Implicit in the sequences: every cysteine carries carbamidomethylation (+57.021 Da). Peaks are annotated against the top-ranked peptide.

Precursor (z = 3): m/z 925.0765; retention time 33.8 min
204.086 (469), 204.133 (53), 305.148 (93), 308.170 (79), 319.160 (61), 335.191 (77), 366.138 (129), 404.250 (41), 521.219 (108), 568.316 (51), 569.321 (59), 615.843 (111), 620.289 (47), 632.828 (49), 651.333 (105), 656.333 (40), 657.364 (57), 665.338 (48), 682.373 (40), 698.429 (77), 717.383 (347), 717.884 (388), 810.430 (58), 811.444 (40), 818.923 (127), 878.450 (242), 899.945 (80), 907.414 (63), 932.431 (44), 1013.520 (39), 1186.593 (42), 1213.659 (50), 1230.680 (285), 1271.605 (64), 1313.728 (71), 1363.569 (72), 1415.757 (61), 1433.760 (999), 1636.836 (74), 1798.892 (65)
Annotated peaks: 1433.760 [Y1], 204.086 [ox HexNAc], 717.884 [Y1²⁺ 13C], 717.383 [Y1²⁺], 1230.680 [Y0], 366.138 [ox HexHexNAc], 818.923 [Y2²⁺], 615.843 [Y0²⁺], 899.945 [Y3²⁺], 308.170 [b3], 335.191 [y3], 1636.836 [Y2], 1798.892 [Y3], 810.430 [y7], 665.338 [b6-NH3], 682.373 [b6]
Proposed sequence: LGHIN(HexNAc2Hex7)FTISTK as its M+2 isotope (0.90)
Modified residues: an N-glycan of composition HexNAc2Hex7 on N5 | Calculated monoisotopic mass: 2770.2053 Da | Order taken from the database: L1-H3, N5-F6, T7-I8, S9-K11

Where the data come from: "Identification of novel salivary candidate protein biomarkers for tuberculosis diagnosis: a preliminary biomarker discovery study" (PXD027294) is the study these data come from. The sample originates from Homo sapiens. Conditions of this sample: material: saliva. Proteins were proteolysed with trypsin. Instrument: Q Exactive; fragmentation: HCD.